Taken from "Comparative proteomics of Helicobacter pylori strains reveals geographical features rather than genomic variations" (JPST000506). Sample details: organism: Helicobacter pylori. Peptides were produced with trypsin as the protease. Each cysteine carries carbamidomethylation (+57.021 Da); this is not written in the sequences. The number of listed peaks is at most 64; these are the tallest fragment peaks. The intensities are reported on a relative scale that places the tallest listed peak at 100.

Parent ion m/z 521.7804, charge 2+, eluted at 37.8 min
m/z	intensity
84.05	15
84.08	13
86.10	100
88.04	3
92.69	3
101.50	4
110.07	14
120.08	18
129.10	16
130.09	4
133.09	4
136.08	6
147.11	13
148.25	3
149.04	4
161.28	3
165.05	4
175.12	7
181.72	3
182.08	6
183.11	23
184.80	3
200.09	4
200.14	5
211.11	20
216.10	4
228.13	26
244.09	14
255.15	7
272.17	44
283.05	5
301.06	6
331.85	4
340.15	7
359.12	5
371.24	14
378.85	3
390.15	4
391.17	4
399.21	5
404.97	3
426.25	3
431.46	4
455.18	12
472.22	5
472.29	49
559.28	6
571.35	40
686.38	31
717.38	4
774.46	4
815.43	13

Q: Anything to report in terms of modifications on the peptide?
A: No, nothing to report.

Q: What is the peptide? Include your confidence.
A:
- LNEDVTVPR, 99%

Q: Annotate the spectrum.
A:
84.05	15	immonium E-H2O
84.08	13	unassigned
86.10	100	immonium L/I
88.04	3	immonium D
92.69	3	unassigned
101.50	4	unassigned
110.07	14	unassigned
120.08	18	unassigned
129.10	16	unassigned
130.09	4	unassigned
133.09	4	unassigned
136.08	6	unassigned
147.11	13	unassigned
148.25	3	unassigned
149.04	4	unassigned
161.28	3	unassigned
165.05	4	unassigned
175.12	7	y1
181.72	3	unassigned
182.08	6	unassigned
183.11	23	unassigned
184.80	3	unassigned
200.09	4	unassigned
200.14	5	a2
211.11	20	b2-NH3
216.10	4	int NE-CO
228.13	26	b2
244.09	14	int NE
255.15	7	y2-NH3
272.17	44	y2
283.05	5	unassigned
301.06	6	unassigned
331.85	4	unassigned
340.15	7	b3-NH3
359.12	5	int NED
371.24	14	y3
378.85	3	unassigned
390.15	4	unassigned
391.17	4	unassigned
399.21	5	y7-H2O++
404.97	3	unassigned
426.25	3	unassigned
431.46	4	unassigned
455.18	12	b4-NH3
472.22	5	unassigned
472.29	49	y4
559.28	6	unassigned
571.35	40	y5
686.38	31	y6
717.38	4	unassigned
774.46	4	unassigned
815.43	13	y7

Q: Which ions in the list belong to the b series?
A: b2.

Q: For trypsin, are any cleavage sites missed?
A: Missed sites: 0.